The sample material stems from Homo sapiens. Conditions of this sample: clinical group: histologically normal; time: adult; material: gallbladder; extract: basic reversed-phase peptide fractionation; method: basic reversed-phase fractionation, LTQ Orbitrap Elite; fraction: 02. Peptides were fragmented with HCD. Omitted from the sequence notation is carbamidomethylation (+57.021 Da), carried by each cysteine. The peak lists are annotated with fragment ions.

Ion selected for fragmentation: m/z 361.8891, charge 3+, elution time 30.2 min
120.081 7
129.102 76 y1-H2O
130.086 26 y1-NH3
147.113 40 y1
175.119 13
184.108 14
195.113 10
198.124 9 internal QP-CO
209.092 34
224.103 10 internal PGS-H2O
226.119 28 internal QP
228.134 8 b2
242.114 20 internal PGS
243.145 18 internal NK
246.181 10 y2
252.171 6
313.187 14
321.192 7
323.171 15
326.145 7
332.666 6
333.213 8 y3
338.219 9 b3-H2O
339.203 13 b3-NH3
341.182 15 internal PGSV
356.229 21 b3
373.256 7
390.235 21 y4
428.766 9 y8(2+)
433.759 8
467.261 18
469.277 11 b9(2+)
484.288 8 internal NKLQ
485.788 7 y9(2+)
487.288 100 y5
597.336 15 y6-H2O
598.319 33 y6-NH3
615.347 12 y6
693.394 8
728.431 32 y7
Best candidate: INKLQPGSVK 99%
Mods: none; Precursor error: +0.6 ppm; Stretches of unproven order: none